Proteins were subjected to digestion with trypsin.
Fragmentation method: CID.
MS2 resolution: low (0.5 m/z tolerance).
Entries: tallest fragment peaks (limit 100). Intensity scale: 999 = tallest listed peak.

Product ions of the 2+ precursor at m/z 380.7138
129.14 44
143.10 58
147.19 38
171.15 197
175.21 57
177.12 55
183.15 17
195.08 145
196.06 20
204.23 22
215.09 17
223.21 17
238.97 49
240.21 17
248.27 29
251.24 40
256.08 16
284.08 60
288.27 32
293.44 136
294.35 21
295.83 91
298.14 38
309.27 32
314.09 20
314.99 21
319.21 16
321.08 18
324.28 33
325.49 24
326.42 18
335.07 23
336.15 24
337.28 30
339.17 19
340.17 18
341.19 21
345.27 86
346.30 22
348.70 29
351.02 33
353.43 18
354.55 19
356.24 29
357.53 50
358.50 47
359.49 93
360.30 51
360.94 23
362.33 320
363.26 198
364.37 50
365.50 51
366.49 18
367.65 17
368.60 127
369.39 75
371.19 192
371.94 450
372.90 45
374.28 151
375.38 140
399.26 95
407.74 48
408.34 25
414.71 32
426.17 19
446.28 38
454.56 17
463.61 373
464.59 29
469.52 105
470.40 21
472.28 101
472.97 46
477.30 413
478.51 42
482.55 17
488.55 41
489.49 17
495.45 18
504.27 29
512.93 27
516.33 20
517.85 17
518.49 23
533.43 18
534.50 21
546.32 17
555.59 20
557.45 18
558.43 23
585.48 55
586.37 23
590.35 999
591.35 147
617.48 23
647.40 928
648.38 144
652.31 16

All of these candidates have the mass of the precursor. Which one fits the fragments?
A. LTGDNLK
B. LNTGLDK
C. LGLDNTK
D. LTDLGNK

Option C: LGLDNTK. How many b and y ions match? 7 for A, 5 for B, 13 for C and 5 for D.

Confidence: 98%
What each peak is: 129.14 y1-H2O; 147.19 y1; 171.15 b2; 248.27 y2; 295.83 y5^2+; 345.27 y3-NH3; 362.33 y3; 371.94 p-H2O^2+; 399.26 b4; 477.30 y4; 590.35 y5; 591.35 y5 isotope; 647.40 y6; 648.38 y6 isotope